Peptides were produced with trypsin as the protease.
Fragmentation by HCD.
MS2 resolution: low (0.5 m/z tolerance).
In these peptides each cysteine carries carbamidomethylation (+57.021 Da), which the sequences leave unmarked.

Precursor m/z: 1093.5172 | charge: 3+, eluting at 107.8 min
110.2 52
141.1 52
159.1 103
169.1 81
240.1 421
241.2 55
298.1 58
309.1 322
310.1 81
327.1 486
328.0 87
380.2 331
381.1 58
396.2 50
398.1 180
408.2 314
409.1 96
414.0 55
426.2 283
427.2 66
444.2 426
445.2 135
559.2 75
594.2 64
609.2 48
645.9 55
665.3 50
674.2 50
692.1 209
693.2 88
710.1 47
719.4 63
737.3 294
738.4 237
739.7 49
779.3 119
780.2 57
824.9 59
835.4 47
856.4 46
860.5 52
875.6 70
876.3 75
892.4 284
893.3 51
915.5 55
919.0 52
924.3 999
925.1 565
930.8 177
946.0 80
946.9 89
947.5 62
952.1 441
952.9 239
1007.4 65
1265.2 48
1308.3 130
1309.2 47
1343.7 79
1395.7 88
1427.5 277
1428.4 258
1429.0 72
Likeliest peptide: (pyro)-QQSVPAASSYDSPMPPSM(ox)EDRAPLPPVPAEK (prob. 85%); alternatively anything else (prob. 15%)
Mods: cyclisation to pyroglutamate on the N-terminus and oxidation on M18
Mass error: +0.8 ppm
Intensity explained: 52%
Measured neutral mass: 3277.530 Da
Interpreted peaks: 240.1: b2; 309.1: b3-H2O; 327.1: b3; 398.1: a4; 408.2: b4-H2O; 426.2: b4 or y4-H2O; 444.2: y4; 445.2: y4 isotope; 594.2: b6; 665.3: b7; 719.4: y7-H2O; 737.3: y7; 875.6: y16++; 924.3: y17++; 930.8: b18++; 947.5: y9; 952.1: y27+++; 1427.5: y27++